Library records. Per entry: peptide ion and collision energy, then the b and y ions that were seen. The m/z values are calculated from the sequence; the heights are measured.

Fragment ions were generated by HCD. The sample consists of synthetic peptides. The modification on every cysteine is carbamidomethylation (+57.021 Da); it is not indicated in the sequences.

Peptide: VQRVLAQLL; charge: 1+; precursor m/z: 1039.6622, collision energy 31
228.1343, 27 [b2]
384.2354, 88 [b3]
483.3038, 30 [b4]
596.3879, 32 [b5]
667.4250, 41 [b6]
795.4835, 100 [b7]
812.5353, 20 [y7]
908.5676, 73 [b8]

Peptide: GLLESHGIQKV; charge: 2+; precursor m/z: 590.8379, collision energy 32
118.0863, 5 [y1]
171.1128, 80 [b2]
246.1812, 86 [y2]
284.1969, 46 [b3]
341.2057, 9 [y6(2+)]
374.2398, 15 [y3]
384.7218, 18 [y7(2+)]
413.2395, 10 [b4]
449.2431, 18 [y8(2+)]
487.3239, 7 [y4]
500.2715, 5 [b5]
505.7851, 64 [y9(2+)]
532.2984, 7 [b10(2+)]
544.3453, 54 [y5]
562.3271, 5 [y10(2+)]
637.3304, 56 [b6]
681.4042, 49 [y6]
694.3519, 53 [b7]
768.4363, 86 [y7]
807.4359, 74 [b8]
897.4789, 92 [y8]
935.4945, 100 [b9]
1010.5629, 78 [y9]
1063.5895, 5 [b10]

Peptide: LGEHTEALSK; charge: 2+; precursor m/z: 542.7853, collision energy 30
147.1128, 33 [y1]
171.1128, 16 [b2]
234.1448, 66 [y2]
300.1554, 8 [b3]
347.2289, 9 [y3]
369.6745, 1 [b7(2+)]
393.2112, 66 [y7(2+)]
418.2660, 15 [y4]
426.2165, 2 [b8(2+)]
437.2143, 18 [b4]
457.7325, 23 [y8(2+)]
486.2433, 100 [y9(2+)]
538.2620, 10 [b5]
547.3086, 14 [y5]
648.3563, 51 [y6]
667.3046, 10 [b6]
738.3417, 43 [b7]
785.4152, 34 [y7]
851.4258, 34 [b8]
914.4578, 8 [y8]
938.4578, 18 [b9]
971.4792, 19 [y9]

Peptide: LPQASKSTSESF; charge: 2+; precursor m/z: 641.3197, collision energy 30
166.0863, 31 [y1]
211.1441, 13 [b2]
253.1183, 28 [y2]
339.2027, 6 [b3]
410.2398, 7 [b4]
497.2718, 3 [b5]
515.2642, 4 [b10(2+)]
558.7802, 11 [b11(2+)]
584.7776, 100 [y11(2+)]
625.3668, 3 [b6]
872.3996, 10 [y8]
943.4367, 21 [y9]
1029.5211, 9 [b10]
1071.4952, 13 [y10]
1116.5531, 4 [b11]
1168.5481, 5 [y11]

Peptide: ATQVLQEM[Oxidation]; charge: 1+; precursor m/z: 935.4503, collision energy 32
166.0532, 86 [y1]
295.0958, 100 [y2]
301.1506, 77 [b3]
400.2191, 45 [b4]
423.1544, 47 [y3]
513.3031, 25 [b5]
536.2385, 64 [y4]
641.3617, 15 [b6]

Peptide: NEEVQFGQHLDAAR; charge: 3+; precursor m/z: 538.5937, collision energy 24
175.1190, 1 [y1]
244.0928, 33 [b2]
317.1932, 4 [y3]
341.6852, 3 [y6(2+)]
373.1354, 17 [b3]
432.2201, 4 [y4]
434.2252, 19 [y8(2+)]
472.2038, 4 [b4]
507.7594, 40 [y9(2+)]
545.3042, 4 [y5]
571.7887, 37 [y10(2+)]
621.3229, 64 [y11(2+)]
682.3631, 5 [y6]
685.8442, 100 [y12(2+)]
750.3655, 8 [y13(2+)]
810.4217, 1 [y7]
867.4431, 5 [y8]
1014.5115, 4 [y9]

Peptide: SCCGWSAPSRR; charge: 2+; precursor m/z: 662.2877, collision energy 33
175.1190, 100 [y1]
248.0699, 64 [b2]
337.1906, 8 [y6(2+)]
408.1006, 16 [b3]
430.2303, 10 [y7(2+)]
458.7410, 20 [y8(2+)]
465.1221, 16 [b4]
515.3049, 23 [y4]
538.7563, 49 [y9(2+)]
586.3420, 16 [y5]
618.7717, 20 [y10(2+)]
651.2014, 15 [b5]
673.3740, 26 [y6]
738.2334, 11 [b6]
916.4748, 14 [y8]
1076.5054, 12 [y9]
1149.4564, 31 [b10]